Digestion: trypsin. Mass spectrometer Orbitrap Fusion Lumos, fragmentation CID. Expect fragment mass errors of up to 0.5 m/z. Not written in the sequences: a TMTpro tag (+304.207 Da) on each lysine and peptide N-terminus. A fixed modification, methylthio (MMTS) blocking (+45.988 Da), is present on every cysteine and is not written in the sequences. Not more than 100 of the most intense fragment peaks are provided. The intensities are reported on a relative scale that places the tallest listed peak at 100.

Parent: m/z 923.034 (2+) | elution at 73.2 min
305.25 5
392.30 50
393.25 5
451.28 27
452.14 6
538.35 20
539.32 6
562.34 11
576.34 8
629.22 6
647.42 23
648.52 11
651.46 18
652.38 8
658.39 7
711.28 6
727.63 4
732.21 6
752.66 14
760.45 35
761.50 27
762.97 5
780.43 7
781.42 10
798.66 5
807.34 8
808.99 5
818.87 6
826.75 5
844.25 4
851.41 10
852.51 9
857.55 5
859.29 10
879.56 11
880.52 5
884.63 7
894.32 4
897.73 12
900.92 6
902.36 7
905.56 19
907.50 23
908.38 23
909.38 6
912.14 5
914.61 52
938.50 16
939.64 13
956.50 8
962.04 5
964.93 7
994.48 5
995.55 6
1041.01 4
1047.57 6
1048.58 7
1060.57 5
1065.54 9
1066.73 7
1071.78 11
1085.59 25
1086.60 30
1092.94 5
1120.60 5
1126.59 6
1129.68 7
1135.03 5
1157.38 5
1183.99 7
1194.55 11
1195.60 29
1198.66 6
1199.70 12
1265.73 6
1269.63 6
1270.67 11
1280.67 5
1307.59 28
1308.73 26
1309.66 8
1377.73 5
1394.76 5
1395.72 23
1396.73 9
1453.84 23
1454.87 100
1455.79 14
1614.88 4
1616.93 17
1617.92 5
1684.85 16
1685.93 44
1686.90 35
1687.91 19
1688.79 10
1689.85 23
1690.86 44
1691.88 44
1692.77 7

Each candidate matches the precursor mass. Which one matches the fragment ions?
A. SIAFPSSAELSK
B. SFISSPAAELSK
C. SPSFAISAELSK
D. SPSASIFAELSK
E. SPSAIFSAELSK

E. The matched b and y ions number 17 for A, 16 for B, 18 for C, 17 for D and 21 for E.

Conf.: 0.99
Peak identities:
392.30 b1
760.45 b5
1307.59 b10
451.28 y1
1308.73 b10 13C
1085.59 y7
1453.84 y11
907.50 b6
647.42 b4
538.35 y2
651.46 y3
938.50 y6
1194.55 b9
879.56 a6
648.52 b4 13C
851.41 y5
1065.54 b8
652.38 y3 13C
576.34 b3
1066.73 b8 13C
780.43 y4
539.32 y2 13C
452.14 y1 13C
1198.66 y8
1047.57 b8-H2O
994.48 b7
393.25 b1 13C
1394.76 b11